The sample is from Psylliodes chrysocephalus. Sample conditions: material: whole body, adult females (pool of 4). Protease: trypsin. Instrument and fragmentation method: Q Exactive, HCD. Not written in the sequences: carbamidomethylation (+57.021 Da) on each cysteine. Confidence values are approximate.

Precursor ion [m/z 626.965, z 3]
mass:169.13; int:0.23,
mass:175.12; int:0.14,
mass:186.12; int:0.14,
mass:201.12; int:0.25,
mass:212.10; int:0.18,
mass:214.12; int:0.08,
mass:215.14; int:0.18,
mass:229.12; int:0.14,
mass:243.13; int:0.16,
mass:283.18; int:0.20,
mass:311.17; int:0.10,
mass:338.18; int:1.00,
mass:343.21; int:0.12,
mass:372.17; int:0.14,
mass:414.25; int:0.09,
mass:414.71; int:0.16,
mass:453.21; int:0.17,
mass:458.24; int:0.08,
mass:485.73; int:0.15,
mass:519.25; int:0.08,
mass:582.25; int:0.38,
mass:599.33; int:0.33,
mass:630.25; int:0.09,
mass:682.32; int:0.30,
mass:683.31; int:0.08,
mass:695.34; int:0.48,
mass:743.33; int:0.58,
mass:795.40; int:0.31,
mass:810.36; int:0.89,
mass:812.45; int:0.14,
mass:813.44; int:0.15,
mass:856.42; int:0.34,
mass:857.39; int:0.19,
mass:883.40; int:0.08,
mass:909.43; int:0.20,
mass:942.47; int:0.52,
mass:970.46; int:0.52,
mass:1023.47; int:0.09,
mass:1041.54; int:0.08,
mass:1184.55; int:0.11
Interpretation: IENRDDINVDLEDYR
Confidence in the match: firm, 99%
Alternative assignments: none in contention
Share of listed intensity explained: 70%; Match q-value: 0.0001; Organism: Psylliodes chrysocephalus
Peak annotations:
mass:169.13; int:0.23; ion:unknown,
mass:175.12; int:0.14; ion:y1,
mass:186.12; int:0.14; ion:int(NV-CO),
mass:201.12; int:0.25; ion:int(DI-CO),
mass:212.10; int:0.18; ion:unknown,
mass:214.12; int:0.08; ion:int(NV),
mass:215.14; int:0.18; ion:a2,
mass:229.12; int:0.14; ion:int(DI),
mass:243.13; int:0.16; ion:b2,
mass:283.18; int:0.20; ion:unknown,
mass:311.17; int:0.10; ion:unknown,
mass:338.18; int:1.00; ion:y2,
mass:343.21; int:0.12; ion:unknown,
mass:372.17; int:0.14; ion:b6++,
mass:414.25; int:0.09; ion:unknown,
mass:414.71; int:0.16; ion:unknown,
mass:453.21; int:0.17; ion:y3,
mass:458.24; int:0.08; ion:unknown,
mass:485.73; int:0.15; ion:b8++,
mass:519.25; int:0.08; ion:unknown,
mass:582.25; int:0.38; ion:y4,
mass:599.33; int:0.33; ion:unknown,
mass:630.25; int:0.09; ion:unknown,
mass:682.32; int:0.30; ion:unknown,
mass:683.31; int:0.08; ion:unknown,
mass:695.34; int:0.48; ion:y5,
mass:743.33; int:0.58; ion:b6,
mass:795.40; int:0.31; ion:unknown,
mass:810.36; int:0.89; ion:y6,
mass:812.45; int:0.14; ion:unknown,
mass:813.44; int:0.15; ion:unknown,
mass:856.42; int:0.34; ion:b7,
mass:857.39; int:0.19; ion:unknown,
mass:883.40; int:0.08; ion:y14++,
mass:909.43; int:0.20; ion:y7,
mass:942.47; int:0.52; ion:a8,
mass:970.46; int:0.52; ion:b8,
mass:1023.47; int:0.09; ion:y8,
mass:1041.54; int:0.08; ion:unknown,
mass:1184.55; int:0.11; ion:b10